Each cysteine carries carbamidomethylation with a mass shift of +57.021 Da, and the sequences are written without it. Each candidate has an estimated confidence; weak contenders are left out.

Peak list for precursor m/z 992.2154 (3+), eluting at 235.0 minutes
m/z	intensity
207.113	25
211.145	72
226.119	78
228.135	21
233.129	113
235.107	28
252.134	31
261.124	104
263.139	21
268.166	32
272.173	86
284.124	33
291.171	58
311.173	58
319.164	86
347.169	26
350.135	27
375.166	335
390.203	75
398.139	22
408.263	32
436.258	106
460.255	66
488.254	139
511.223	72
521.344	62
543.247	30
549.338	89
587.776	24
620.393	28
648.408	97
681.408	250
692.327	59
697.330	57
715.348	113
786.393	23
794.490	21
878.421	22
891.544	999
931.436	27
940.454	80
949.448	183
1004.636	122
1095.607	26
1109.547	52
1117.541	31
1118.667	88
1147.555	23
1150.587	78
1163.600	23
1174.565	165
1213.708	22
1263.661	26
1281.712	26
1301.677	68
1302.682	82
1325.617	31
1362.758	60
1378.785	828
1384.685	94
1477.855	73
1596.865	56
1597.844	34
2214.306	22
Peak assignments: 272.173 y2, 681.408 y7, 794.490 y8, 891.544 y9, 1004.636 y10, 1118.667 y11, 1281.712 y12, 1378.785 y13, 1477.855 y14, 235.107 b2, 878.421 b9, 949.448 b10, 1117.541 b12, 1174.565 b13, 1384.685 b15, 1596.865 b17, 543.247 b6-18, 931.436 b10-18, 207.113 a2, 211.145 int(PL), 226.119 int(GAP), 228.135 int(NL), 233.129 int(YP-28), 261.124 int(YP), 268.166 int(GPL), 311.173 int(PGGV), 375.166 int(PYN), 436.258 int(PAGPL), 488.254 int(PYNL), 549.338 int(PAGPLI)
Peptide call: AYPATGPYGAPAGPLIVPYNLPLPGGVVPR
Posterior probability: 0.98
PTMs: none
Calculated monoisotopic mass: 2973.6116 Da
Error: +4.3 ppm
Explained intensity: 72%
Bond coverage: 15 of 29
Protein: Galectin-3 (LGALS3, P17931)
Organism: Homo sapiens
Precursor neutral mass: 2973.624 Da

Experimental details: Taxon: Homo sapiens. Recorded for this sample: material: colon mucosa biopsy; clinical group: rheumatoid arthritis, gastrointestinal healthy; method: label-free LC-MS/MS, Q Exactive Plus, positive DDA. Fragmentation was carried out by HCD.